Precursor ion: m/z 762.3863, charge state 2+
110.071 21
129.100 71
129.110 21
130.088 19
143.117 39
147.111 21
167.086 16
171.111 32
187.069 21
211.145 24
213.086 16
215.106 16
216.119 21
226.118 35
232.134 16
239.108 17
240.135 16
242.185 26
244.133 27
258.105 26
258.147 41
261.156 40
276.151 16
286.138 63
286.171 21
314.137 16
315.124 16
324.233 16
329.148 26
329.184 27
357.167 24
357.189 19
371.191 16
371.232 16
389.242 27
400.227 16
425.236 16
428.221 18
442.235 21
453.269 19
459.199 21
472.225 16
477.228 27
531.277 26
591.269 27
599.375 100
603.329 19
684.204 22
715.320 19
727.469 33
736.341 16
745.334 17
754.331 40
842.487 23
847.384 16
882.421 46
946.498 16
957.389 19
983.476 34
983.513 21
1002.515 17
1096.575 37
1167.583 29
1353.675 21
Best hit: AVDAALTKYNSENK [99%]
PTMs: none
Molecular formula: C65H106N18O24
Calculated mass: 1522.7627 Da
Precursor mass error: -3.1 ppm
Intensity explained: 41%
Cleavages seen: 11 of 13
Neutral mass: 1522.758 Da
Explained peaks: 129.100 y1-18; 130.088 y1-17; 143.117 a2; 147.111 y1; 171.111 b2; 244.133 y2-17; 258.105 DAA internal; 258.147 a3; 261.156 y2; 286.138 b3; 371.191 DAAL internal; 428.221 b5; 477.228 y4; 591.269 y5; 754.331 y6; 882.421 y7; 983.476 y8; 1096.575 y9; 1167.583 y10; 1353.675 y12

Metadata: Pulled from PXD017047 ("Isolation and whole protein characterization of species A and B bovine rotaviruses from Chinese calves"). Organism(s): Bos taurus. Digestion was done with trypsin. Instrument = TripleTOF 5600.